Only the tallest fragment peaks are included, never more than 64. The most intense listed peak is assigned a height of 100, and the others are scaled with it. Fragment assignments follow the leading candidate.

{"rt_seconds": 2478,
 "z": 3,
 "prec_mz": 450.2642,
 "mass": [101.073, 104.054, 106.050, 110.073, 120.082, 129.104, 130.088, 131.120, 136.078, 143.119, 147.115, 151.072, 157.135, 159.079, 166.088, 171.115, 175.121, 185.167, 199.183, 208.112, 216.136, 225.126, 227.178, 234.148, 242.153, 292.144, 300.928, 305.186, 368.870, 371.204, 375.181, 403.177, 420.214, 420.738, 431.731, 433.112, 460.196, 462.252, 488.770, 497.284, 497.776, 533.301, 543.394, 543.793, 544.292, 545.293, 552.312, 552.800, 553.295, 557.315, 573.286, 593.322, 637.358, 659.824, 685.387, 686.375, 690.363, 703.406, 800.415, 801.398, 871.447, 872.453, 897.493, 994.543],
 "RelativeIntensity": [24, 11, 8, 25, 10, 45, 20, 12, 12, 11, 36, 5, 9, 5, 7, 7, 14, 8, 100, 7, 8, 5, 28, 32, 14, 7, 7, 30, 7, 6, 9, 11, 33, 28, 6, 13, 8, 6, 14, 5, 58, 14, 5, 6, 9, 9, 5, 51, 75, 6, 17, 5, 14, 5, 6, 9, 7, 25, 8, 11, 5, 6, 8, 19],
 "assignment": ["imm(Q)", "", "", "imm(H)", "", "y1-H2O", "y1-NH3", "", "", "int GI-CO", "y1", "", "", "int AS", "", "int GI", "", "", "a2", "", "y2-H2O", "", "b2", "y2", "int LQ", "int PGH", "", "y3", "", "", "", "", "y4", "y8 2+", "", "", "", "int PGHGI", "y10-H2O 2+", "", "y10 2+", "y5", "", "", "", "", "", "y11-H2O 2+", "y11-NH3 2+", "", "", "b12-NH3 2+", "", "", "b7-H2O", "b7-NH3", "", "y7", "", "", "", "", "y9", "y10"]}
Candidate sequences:
1. LLQPGHGILN(deam)ASK [near certain, 99%]
Modifications: deamidation on N10 | Monoisotopic mass: 1347.7510 Da | Precursor error: +14.6 ppm | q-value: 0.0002 | Neutral mass: 1347.771 Da

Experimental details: Proteins were digested with trypsin. These are HCD spectra acquired on Q Exactive HF-X.